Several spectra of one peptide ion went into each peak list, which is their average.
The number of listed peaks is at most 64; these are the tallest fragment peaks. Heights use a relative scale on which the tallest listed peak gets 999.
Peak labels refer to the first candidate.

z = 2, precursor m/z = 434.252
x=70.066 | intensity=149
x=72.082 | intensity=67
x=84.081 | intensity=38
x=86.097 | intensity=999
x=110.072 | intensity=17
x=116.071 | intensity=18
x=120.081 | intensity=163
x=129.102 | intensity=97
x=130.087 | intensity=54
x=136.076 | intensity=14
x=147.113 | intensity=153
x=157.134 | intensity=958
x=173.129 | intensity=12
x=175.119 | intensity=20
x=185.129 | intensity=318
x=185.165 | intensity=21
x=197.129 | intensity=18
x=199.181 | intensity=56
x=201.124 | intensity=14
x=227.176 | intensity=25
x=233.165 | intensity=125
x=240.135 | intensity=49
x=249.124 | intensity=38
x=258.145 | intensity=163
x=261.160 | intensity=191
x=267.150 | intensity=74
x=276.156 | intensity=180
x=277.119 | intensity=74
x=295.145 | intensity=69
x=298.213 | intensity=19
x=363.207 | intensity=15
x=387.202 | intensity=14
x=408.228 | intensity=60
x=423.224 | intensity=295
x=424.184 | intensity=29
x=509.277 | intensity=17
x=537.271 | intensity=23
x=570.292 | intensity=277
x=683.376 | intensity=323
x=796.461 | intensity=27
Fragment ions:
84.081	immonium K-17
86.097	immonium L/I
120.081	immonium F
129.102	y1-18
130.087	y1-17
147.113	y1
157.134	a2
185.129	b2
199.181	internal LL-28
227.176	internal LL
233.165	internal LF-28
249.124	internal FE-28
258.145	y2-18
261.160	internal LF
267.150	internal FF-28
276.156	y2
277.119	internal FE
295.145	internal FF
298.213	b3
408.228	internal LFF
423.224	y3
424.184	internal FFE
537.271	internal LFFE
570.292	y4
683.376	y5
796.461	y6
Interpretation: ALLFFEK
Confidence: 0.99
Modifications: none; Monoisotopic mass: 866.4902 Da; Intensity explained: 92%; Bond coverage: 6 of 6

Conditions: The sample comes from Escherichia coli. The fragmentation method was HCD.